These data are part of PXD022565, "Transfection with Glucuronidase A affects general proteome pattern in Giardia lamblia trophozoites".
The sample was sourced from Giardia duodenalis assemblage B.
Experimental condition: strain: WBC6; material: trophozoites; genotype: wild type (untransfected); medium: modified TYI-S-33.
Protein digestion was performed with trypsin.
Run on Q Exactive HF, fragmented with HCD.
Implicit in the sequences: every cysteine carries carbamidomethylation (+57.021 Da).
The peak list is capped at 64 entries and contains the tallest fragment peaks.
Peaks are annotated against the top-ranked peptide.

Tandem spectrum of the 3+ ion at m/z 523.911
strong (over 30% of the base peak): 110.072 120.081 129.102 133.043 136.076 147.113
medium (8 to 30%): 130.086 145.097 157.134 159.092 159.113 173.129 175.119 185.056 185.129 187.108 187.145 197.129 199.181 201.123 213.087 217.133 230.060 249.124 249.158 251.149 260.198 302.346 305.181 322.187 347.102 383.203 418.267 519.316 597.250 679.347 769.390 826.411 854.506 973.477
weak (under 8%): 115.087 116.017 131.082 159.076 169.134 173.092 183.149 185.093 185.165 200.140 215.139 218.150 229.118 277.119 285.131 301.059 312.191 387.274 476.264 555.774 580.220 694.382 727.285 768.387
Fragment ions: {"y1 +K": 147.113, "y2 +A": 218.150, "y3 +S": 305.181, "y4 +I": 418.267, "y5 +T": 519.316, "y6 +C": 679.347, "y7 +F": 826.411, "y8 +F": 973.477, "y9++ +H": 555.774, "b3 +CDA": 347.102, "b5 +LH": 597.250, "y1-H2O": 129.102, "y1-NH3": 130.086, "y2-H2O": 200.140, "y2-NH3": 201.123, "a1": 133.043, "internal-SA-CO": 131.082, "internal-AL-CO": 157.134, "internal-SA": 159.076, "internal-AL": 185.129, "internal-TI-CO": 187.145, "internal-TI-H2O": 197.129, "internal-TI": 215.139, "internal-LH": 251.149, "internal-ALH": 322.187, "Imm-H": 110.072, "Imm-F": 120.081}
Peptide call: CDALHFFCTISAK (confidence 0.99)
Modifications: only the fixed ones
Formula: C69H104N18O20S2
Calculated monoisotopic mass: 1568.7116 Da
Matched intensity: 56%
Bonds covered: 10 of 12
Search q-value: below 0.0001
From protein: Clathrin associated adaptor complex/ mu2 subunit/ C-terminal domain protein (QR46_2108, A0A132NUX3)
Protein positions: 58-70
Organism: Giardia duodenalis
Precursor neutral mass: 1568.711 Da
Residues the ladder does not order: C1-A3